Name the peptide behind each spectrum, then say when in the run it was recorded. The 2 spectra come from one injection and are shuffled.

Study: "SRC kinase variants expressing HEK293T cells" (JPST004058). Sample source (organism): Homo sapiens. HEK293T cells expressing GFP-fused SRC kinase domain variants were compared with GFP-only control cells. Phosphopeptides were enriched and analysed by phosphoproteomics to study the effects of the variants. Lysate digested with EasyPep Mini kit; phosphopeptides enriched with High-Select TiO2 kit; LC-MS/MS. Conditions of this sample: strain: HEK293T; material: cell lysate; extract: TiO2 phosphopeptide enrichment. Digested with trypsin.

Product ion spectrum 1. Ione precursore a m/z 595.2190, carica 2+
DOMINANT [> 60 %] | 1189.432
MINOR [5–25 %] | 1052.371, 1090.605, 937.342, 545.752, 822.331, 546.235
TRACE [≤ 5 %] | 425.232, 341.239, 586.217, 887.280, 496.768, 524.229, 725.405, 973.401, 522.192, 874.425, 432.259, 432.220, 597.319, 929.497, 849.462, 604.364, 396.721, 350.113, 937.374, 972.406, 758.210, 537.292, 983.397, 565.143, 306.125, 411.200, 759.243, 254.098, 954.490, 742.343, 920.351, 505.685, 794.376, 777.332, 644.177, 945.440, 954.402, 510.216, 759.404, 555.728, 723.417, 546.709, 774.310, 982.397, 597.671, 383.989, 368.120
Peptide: HDDY[Phospho]FQER (0.99)
Peak annotations: 350.113 [b3-H2O], 368.120 [b3], 432.220 [y3], 546.235 [parent-H3PO4^2], 586.217 [parent-H2O^2], 758.210 [b5], 937.342 [y6], 1052.371 [y7], 1189.432 [parent]
Retention time: 17.5 min

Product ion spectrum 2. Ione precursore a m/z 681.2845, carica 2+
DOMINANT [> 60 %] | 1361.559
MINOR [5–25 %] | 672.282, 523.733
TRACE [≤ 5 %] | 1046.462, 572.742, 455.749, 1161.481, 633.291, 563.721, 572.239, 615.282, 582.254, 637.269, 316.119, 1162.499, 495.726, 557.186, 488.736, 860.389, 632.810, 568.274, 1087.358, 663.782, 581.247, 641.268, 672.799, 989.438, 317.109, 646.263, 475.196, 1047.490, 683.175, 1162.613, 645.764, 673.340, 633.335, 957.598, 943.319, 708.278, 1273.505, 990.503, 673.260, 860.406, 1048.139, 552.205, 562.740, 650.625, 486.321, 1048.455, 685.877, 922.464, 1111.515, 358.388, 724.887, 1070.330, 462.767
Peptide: AEDGENY[Phospho]DIKK (0.99)
Peak annotations: 316.119 [b3], 523.733 [y8^2], 572.239 [y9-H2O^2], 572.742 [y9-NH3^2], 581.247 [y9^2], 645.764 [y10^2], 646.263 [y10^2 isotope], 672.282 [parent-H2O^2], 860.389 [y6], 989.438 [y7], 1046.462 [y8], 1070.330 [b9-NH3], 1087.358 [b9], 1161.481 [y9], 1273.505 [y10-NH3], 1361.559 [parent]
Retention time: 12.0 min